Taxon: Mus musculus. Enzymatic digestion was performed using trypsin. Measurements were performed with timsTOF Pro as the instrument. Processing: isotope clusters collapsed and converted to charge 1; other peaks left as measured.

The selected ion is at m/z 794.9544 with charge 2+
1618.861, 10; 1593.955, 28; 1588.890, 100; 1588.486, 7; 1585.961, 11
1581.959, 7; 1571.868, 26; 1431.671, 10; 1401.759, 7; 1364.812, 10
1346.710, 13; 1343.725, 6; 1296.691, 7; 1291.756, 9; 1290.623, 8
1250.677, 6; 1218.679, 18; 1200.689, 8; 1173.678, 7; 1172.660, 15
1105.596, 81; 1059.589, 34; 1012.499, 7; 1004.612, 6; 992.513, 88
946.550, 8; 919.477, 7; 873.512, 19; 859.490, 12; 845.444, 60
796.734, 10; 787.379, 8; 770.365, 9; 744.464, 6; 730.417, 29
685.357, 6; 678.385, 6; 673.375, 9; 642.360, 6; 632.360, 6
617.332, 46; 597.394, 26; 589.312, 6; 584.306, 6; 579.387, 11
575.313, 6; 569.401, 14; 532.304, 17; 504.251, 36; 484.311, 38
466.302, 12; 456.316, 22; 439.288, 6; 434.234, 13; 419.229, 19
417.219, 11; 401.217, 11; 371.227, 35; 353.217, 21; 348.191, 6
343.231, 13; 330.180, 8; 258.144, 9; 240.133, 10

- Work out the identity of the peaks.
  417.219	y3
504.251	y4
617.332	y5
730.417	y6
845.444	y7
992.513	y8
1105.596	y9
1218.679	y10
258.144	b3
371.227	b4
484.311	b5
597.394	b6
744.464	b7
859.490	b8
1401.759	y12-NH3
240.133	b3-H2O
353.217	b4-H2O
466.302	b5-H2O
579.387	b6-H2O
343.231	a4
456.316	a5
569.401	a6
1588.890	precursor

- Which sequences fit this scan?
  LGSLILFDILSNQR [confident]

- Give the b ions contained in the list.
  b3, b4, b5, b6, b7 and b8.

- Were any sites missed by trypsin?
  Zero.

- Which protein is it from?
  SEC23-interacting protein (Sec23ip, Q6NZC7), residues 580 to 593.

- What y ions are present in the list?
  y3, y4, y5, y6, y7, y8, y9 and y10.